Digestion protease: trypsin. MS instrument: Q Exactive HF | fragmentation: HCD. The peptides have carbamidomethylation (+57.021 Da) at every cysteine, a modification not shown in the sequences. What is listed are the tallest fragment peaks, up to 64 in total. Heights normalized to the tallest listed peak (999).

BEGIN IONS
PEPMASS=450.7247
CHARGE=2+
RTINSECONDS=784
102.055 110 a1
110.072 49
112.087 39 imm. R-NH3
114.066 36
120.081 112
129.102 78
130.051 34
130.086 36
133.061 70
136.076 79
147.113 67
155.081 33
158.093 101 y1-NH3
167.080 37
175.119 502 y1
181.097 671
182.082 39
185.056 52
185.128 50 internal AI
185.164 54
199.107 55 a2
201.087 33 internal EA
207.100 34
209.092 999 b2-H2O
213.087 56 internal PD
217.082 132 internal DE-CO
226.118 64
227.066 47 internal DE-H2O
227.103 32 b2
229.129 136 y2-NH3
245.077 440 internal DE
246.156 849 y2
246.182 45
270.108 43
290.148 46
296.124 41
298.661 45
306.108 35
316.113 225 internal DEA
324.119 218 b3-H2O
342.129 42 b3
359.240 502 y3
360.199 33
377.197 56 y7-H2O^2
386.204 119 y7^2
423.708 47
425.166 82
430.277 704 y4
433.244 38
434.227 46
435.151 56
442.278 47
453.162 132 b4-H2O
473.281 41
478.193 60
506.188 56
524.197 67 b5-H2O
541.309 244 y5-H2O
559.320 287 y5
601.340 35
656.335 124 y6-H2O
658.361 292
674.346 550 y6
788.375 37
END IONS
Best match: EPDEAIAR
Estimated confidence: firm
Other possibilities: nothing close
Elemental formula: C37H61N11O15
Mass error: -0.0 ppm
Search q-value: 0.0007
Order not shown by the fragments: none